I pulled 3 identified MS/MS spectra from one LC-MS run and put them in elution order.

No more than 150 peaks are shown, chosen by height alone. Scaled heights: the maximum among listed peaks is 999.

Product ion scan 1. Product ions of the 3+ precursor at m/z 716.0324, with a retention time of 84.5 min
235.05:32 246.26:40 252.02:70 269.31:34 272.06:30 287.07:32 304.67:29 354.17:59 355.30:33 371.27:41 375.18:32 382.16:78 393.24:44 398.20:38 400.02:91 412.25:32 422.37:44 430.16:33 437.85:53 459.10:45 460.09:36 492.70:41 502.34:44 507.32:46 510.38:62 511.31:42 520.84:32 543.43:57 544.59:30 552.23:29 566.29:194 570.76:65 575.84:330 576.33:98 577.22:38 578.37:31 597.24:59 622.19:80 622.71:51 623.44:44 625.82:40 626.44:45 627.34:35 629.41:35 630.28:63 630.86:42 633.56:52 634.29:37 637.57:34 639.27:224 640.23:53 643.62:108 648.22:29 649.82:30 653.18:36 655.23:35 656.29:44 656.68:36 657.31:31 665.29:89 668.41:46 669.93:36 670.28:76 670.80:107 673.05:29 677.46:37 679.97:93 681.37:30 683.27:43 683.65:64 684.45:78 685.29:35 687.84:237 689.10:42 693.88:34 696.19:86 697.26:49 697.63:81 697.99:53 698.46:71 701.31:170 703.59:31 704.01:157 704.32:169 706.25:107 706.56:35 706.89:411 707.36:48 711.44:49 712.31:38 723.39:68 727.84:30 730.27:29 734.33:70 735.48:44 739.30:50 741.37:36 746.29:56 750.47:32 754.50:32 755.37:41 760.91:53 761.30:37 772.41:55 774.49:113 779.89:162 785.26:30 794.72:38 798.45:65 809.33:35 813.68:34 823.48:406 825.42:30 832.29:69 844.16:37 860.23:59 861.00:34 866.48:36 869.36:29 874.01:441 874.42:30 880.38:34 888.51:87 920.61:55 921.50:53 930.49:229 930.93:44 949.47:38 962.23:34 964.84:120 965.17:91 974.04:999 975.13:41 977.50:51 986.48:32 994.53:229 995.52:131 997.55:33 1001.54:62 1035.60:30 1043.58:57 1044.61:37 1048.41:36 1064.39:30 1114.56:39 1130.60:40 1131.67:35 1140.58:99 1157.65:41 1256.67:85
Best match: AQSLTSIAPHPYALAESAYR
Match confidence: confident
Mods: none
Taxon: Prymnesium parvum
Measured neutral mass: 2145.075 Da
Identified fragments: y6 (696.19) | y7 (809.33) | y8 (880.38) | y10 (1140.58) | y11++ (639.27) | y12++ (687.84) | y14++ (779.89) | y15++ (823.48) | y16++ (874.01) | y17++ (930.49) | y18++ (974.04) | b3 (287.07) | b4 (400.02) | b7 (701.31) | b8 (772.41) | y18-H2O++ (965.17) | y6 isotope (697.26)

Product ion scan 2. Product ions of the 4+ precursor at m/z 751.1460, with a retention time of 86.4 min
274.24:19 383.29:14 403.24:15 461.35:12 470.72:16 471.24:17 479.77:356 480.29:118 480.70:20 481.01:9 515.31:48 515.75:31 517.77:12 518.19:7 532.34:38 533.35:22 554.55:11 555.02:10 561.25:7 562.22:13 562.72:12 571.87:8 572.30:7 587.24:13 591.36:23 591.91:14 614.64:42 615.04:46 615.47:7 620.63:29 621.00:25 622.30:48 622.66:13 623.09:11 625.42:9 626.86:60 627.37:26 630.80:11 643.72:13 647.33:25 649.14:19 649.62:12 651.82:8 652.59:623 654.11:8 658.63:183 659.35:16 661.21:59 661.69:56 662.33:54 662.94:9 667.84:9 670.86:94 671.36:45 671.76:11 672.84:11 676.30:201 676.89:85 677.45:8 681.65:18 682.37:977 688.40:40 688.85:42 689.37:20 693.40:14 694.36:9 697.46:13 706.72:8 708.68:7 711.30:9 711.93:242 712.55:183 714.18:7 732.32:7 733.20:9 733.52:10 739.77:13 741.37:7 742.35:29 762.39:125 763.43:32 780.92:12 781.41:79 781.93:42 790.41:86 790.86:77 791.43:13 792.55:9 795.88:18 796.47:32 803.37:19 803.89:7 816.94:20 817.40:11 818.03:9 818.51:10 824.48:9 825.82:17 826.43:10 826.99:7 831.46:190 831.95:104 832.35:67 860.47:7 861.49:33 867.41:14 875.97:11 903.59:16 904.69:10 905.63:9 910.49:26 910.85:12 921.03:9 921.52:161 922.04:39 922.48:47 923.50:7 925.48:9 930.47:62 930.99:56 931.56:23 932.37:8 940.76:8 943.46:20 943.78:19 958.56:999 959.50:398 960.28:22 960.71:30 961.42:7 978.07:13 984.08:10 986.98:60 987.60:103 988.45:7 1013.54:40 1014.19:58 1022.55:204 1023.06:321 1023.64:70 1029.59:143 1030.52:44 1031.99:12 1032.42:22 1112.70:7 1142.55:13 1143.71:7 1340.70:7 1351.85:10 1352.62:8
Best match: IFLHHSSVPYAVAPAAPTLAPVTEEEVR
Match confidence: confident
Mods: none
Taxon: Prymnesium parvum
Measured neutral mass: 3000.555 Da
Identified fragments: y4 (532.34) | y5 (661.21) | y6 (762.39) | y7 (861.49) | y8 (958.56) | y8++ (479.77) | y9 (1029.59) | y12++ (670.86) | y15++ (790.41) | b8 (921.52) | b10++ (591.36) | b11++ (626.86) | b13++ (711.93) | b18++ (930.47) | b19++ (986.98) | b19+++ (658.63) | b20++ (1022.55) | b20+++ (682.37) | b19-H2O+++ (652.59) | b12++ or b20-H2O+++ (676.30) | b16++ or y24+++ (831.46) | y6 isotope (763.43) | y8 isotope (959.50) | y9 isotope (1030.52)

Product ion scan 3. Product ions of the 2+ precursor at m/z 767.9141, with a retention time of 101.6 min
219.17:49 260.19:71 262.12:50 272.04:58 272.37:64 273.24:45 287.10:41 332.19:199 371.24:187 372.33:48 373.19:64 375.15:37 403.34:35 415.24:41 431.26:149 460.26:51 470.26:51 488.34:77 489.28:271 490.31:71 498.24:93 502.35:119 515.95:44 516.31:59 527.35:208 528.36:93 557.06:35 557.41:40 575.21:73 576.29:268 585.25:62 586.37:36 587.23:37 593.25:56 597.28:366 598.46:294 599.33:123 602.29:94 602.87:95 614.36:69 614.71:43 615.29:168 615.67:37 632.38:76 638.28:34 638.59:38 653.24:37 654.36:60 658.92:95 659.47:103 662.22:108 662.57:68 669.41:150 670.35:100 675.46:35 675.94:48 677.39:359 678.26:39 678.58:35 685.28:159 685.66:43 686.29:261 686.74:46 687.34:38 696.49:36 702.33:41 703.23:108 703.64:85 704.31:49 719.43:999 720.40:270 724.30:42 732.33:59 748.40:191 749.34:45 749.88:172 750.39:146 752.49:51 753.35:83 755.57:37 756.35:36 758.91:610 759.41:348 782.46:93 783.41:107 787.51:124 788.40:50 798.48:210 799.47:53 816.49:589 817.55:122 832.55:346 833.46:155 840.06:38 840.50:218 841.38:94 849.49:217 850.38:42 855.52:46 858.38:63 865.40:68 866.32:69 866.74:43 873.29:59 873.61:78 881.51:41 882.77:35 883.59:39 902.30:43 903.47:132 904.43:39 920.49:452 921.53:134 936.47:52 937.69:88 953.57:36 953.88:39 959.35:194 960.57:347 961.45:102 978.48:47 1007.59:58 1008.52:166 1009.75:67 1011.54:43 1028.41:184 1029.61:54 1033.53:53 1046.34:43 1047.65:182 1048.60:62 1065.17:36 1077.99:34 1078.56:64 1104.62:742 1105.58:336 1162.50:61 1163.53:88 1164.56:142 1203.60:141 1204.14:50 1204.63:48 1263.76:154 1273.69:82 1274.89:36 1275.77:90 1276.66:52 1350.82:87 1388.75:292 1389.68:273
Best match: AFLVGSGALGC(cam)ELIK
Match confidence: confident
Mods: carbamidomethylation on C11
Taxon: Prymnesium parvum
Measured neutral mass: 1533.814 Da
Identified fragments: y2 (260.19) | y4 (502.35) | y6 (719.43) | y7 (832.55) | y8 (903.47) | y9 (960.57) | y10 (1047.65) | y11 (1104.62) | y12 (1203.60) | y13++ (658.92) | b2 (219.17) | b3 (332.19) | b4 (431.26) | b5 (488.34) | b7 (632.38) | b9 (816.49) | b10 (873.61) | b11 (1033.53) | b13 (1275.77) | b14 (1388.75) | b5-H2O (470.26) | b6-H2O (557.41) | b7-H2O (614.36) | b9-H2O (798.48) | b10-H2O (855.52) | a4 (403.34) | a5 (460.26) | a8 (675.46) | prec-H2O++ (758.91) | y6 isotope (720.40) | b9-H2O isotope (799.47) | b9 isotope (817.55) | y7 isotope (833.46) | y8 isotope (904.43) | y9 isotope (961.45) | y10 isotope (1048.60) | y11 isotope (1105.58) | b13 isotope (1276.66) | b14 isotope (1389.68)

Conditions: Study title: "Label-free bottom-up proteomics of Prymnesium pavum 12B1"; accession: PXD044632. The sample was prepared from Prymnesium parvum. Lyophilized cells lysed in urea/SDS buffer, sonicated, reduced (DTT), alkylated (IAA), trypsin digested; nanoLC C18 (150 mm) 183-min gradient, Orbitrap Fusion positive mode, data-dependent HCD with ion-trap MS2. Sample conditions: strain: 12B1; material: lyophilized cell pellet; extract: tryptic peptides (urea/SDS lysate). The protein sample was treated with trypsin for digestion. The instrument in this experiment was Orbitrap Fusion; ions were fragmented by CID. Fragment m/z values are accurate only to about 0.5.